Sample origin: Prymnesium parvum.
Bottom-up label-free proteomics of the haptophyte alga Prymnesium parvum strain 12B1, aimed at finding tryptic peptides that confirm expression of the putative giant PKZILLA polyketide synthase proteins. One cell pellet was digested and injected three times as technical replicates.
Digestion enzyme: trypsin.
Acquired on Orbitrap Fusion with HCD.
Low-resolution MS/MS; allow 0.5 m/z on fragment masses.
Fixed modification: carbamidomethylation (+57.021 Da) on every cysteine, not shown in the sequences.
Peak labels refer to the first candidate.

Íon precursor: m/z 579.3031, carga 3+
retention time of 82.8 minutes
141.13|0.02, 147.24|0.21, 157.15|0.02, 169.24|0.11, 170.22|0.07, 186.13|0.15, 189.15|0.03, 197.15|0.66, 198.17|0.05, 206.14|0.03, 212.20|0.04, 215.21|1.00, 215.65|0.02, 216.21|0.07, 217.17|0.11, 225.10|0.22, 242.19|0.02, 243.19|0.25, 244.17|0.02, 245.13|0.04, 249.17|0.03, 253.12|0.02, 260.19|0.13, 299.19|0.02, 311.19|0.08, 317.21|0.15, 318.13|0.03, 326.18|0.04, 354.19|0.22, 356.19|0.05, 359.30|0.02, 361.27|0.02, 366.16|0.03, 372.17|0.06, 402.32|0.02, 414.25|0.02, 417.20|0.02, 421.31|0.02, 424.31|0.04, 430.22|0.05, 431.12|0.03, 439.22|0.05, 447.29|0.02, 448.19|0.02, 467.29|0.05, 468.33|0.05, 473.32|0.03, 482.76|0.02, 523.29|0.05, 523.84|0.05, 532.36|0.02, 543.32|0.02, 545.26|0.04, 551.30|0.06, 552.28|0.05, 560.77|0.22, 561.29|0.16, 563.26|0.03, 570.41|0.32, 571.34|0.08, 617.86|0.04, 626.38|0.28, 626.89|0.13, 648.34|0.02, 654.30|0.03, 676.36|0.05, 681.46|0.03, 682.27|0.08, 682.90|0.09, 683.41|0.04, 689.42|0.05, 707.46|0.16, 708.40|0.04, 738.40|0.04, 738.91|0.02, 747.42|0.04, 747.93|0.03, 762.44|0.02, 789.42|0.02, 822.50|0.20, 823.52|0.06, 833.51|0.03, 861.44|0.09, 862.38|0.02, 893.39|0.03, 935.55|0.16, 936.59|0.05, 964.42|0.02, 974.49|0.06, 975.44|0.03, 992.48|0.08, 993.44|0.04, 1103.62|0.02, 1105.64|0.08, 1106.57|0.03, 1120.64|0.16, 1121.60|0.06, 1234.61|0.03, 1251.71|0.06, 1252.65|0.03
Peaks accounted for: 147.24 y1 +K, 260.19 y2 +I, 359.30 y3 +V, 473.32 y4 +N, 570.41 y5 +P, 707.46 y6 +H, 822.50 y7 +D, 935.55 y8 +I, 532.36 y9²⁺ +Q, 1120.64 y10 +G, 560.77 y10²⁺, 1251.71 y11 +M, 626.38 y11²⁺, 682.90 y12²⁺ +I, 747.42 y13²⁺ +E, 243.19 b2 +EI, 372.17 b3 +E, 242.19 y2-H2O, 225.10 b2-H2O, 354.19 b3-H2O, 467.29 b4-H2O, 215.21 a2, 571.34 y5 13C, 708.40 y6 13C, 823.52 y7 13C, 936.59 y8 13C, 1121.60 y10 13C, 1252.65 y11 13C
Best candidate: EIEIMGQIDHPNVIK
Conf.: confident, 99%
Other possibilities: none in contention
Molecular formula: C76H126N20O24S; Calculated mass: 1734.8975 Da; Precursor mass error: -5.7 ppm; Intensity explained: 52%; Organism: Prymnesium parvum; Measured neutral mass: 1734.887 Da; Order not shown by the fragments: E1-I2